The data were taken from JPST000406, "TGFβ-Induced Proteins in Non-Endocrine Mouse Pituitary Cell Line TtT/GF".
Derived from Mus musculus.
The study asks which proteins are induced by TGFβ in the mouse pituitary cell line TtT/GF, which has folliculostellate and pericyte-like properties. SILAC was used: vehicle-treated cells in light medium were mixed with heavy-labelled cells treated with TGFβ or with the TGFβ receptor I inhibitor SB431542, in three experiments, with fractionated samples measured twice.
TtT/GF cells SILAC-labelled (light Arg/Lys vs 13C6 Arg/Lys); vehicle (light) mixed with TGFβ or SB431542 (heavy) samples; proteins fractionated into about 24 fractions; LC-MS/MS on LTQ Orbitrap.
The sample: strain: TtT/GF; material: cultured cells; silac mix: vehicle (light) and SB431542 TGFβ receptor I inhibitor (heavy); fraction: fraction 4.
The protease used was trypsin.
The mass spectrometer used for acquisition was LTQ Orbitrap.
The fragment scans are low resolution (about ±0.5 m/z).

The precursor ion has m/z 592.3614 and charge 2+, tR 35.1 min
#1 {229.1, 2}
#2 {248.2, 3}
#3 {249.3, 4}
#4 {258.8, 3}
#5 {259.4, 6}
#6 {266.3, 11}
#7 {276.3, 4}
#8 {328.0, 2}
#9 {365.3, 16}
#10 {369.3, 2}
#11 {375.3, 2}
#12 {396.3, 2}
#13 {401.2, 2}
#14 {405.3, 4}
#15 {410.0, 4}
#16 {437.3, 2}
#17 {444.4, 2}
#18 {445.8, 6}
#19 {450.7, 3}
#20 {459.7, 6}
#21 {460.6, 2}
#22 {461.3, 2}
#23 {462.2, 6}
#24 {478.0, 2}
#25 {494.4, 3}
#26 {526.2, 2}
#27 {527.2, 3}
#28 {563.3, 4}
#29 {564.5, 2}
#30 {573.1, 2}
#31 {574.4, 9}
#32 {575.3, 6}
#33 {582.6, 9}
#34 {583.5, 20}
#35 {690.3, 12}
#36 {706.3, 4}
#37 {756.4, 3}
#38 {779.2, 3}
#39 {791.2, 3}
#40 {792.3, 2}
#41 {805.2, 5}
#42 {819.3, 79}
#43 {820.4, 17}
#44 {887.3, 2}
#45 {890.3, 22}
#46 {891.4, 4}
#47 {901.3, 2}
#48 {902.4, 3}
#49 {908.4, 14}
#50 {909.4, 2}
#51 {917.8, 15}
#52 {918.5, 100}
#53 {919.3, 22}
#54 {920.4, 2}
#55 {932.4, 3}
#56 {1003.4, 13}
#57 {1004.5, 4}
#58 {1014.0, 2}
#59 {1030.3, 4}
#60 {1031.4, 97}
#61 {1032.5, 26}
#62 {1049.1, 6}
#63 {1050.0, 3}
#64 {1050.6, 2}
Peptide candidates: {"IR(+6.02)EGEVEVLK(+6.02)": "firm, 99%"}
Chemical formula: C39[13C]12H90N14O17
Monoisotopic mass: 1182.7011 Da
Precursor mass error: +6.0 ppm
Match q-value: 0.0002
Source protein: Caveolae-associated protein 1 (Cavin1, O54724)
Protein positions: 330-339
Organism: Mus musculus
Order not shown by the fragments: I1-R2, E5-V6
Fragment annotation: 249.3 y2-NH3; 266.3 y2; 276.3 b2; 365.3 y3; 405.3 b3; 462.2 b4; 494.4 y4; 563.3 a5; 574.4 b5-NH3; 583.5 prec-H2O++; 690.3 b6; 819.3 b7; 820.4 b7 isotope; 908.4 y8; 909.4 y8 isotope; 918.5 b8; 919.3 b8 isotope; 1031.4 b9; 1032.5 b9 isotope